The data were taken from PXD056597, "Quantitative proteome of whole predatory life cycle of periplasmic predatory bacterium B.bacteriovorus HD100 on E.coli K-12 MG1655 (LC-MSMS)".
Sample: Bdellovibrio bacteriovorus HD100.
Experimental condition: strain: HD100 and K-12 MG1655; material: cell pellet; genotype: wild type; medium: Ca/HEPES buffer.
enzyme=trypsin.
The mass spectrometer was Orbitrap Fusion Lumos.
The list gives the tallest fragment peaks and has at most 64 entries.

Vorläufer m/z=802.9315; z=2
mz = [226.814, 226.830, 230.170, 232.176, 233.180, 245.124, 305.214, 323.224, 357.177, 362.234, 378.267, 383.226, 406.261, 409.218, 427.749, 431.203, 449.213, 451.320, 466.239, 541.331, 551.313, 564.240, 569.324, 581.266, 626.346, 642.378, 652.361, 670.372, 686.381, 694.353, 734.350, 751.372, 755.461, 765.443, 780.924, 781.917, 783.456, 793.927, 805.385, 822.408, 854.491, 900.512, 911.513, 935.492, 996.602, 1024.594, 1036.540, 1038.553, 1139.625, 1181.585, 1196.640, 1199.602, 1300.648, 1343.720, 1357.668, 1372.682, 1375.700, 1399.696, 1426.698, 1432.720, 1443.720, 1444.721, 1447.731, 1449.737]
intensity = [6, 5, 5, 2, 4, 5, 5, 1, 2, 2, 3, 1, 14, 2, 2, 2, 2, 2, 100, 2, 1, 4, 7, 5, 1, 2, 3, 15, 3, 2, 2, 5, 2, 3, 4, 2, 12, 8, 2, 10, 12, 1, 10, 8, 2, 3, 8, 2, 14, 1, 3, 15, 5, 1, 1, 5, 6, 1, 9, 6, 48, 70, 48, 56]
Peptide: (+304.21)-TYTIAGLDGFSR [99%]
Chemical formula: C66[13C]7H114N16[15N]2O22
Calculated monoisotopic mass: 1603.8531 Da
Error: -2.9 ppm
Matched intensity: 50%
Cleavages seen: 10 of 11
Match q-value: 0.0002
Protein's organism: Bdellovibrio bacteriovorus
Order not shown by the fragments: S11-R12
Annotated peaks: 409.218 y3, 466.239 y4, 581.266 y5, 694.353 y6, 751.372 y7, 822.408 y8, 935.492 y9, 1036.540 y10, 1199.602 y11, 406.261 b1, 569.324 b2, 670.372 b3, 783.456 b4, 854.491 b5, 911.513 b6, 1024.594 b7, 1139.625 b8, 1196.640 b9, 1343.720 b10, 245.124 y2-17, 449.213 y4-17, 564.240 y5-17, 734.350 y7-17, 805.385 y8-17, 1181.585 y11-18, 551.313 b2-18, 652.361 b3-18, 765.443 b4-18, 378.267 a1, 541.331 a2, 642.378 a3, 755.461 a4, 996.602 a7, 793.927 p-18(2+), 357.177 int AGLD, 305.214 cleaved tag